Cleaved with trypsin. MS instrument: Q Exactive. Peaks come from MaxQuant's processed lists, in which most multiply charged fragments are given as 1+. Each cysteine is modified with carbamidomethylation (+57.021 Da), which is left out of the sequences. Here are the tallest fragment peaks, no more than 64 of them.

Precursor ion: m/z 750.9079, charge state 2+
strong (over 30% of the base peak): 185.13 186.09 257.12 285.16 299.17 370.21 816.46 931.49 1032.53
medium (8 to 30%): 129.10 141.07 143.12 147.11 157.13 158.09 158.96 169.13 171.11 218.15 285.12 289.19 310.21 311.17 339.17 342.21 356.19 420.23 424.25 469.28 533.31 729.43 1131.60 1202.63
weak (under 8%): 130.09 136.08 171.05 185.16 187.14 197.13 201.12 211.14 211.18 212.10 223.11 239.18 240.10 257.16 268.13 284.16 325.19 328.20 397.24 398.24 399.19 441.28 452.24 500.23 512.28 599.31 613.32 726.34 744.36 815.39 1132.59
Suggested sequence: LANAVTDSPVLMAAK
Estimated probability: 99%
Molecular formula: C65H113N17O21S; Share of listed intensity explained: 77%; Residues the ladder does not order: L1-A2, P9-V10
Interpreted peaks: 129.10 -> y1-H2O, 130.09 -> y1-NH3, 143.12 -> int AV-CO, 147.11 -> y1, 157.13 -> a2, 158.09 -> int AN-CO, 169.13 -> int PV-CO, 171.11 -> int AV, 185.13 -> b2, 186.09 -> int AN, 197.13 -> int PV, 201.12 -> y2-NH3, 218.15 -> y2, 257.12 -> int ANA, 284.16 -> int SPV, 285.16 -> int NAV, 289.19 -> y3, 299.17 -> b3, 310.21 -> int PVL, 342.21 -> a4, 356.19 -> int ANAV, 370.21 -> b4, 397.24 -> int SPVL, 420.23 -> y4, 441.28 -> a5, 469.28 -> b5, 533.31 -> y5, 729.43 -> y7, 816.46 -> y8, 931.49 -> y9, 1032.53 -> y10, 1131.60 -> y11